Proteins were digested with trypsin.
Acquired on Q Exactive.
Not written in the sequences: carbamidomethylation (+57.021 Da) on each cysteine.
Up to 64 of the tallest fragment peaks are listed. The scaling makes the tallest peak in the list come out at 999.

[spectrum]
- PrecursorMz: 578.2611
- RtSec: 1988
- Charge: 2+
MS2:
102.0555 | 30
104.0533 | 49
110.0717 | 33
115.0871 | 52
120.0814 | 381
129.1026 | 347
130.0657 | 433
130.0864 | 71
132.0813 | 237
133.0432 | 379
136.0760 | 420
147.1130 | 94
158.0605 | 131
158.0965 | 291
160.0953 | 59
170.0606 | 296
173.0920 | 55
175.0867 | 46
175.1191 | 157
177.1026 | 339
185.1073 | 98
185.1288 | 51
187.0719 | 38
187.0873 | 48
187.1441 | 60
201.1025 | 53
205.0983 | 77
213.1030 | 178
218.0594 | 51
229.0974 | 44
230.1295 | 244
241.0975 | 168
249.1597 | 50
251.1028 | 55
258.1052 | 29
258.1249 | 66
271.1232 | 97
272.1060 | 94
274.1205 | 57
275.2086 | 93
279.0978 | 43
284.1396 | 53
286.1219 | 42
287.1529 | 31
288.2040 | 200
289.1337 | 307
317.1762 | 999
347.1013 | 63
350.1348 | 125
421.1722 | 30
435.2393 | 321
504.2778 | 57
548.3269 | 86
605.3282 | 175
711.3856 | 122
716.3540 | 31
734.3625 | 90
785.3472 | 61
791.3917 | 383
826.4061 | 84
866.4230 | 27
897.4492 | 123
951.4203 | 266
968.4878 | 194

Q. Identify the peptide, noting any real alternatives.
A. {"GFCGETSELR": "firm, 99%"}

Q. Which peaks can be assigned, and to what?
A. 791.39: y7+; 120.08: imm(F); 133.04: imm(C(cam)); 177.10: a2+; 951.42: y8+; 288.20: y2+; 605.33: y5+; 175.12: y1+; 734.36: y6+; 205.10: b2+; 347.10: int CGE; 504.28: y4+; 187.09: b2-H2O+; 716.35: y6-H2O+; 102.06: imm(E)
Likely co-fragmented peptide: WAADYICKK/2 at m/z 577.79, with 147.11: y1+; 258.12: b2+; 275.21: y2+; 435.24: y3+; 548.33: y4+; 711.39: y5+; 897.45: y7+; 968.49: y8+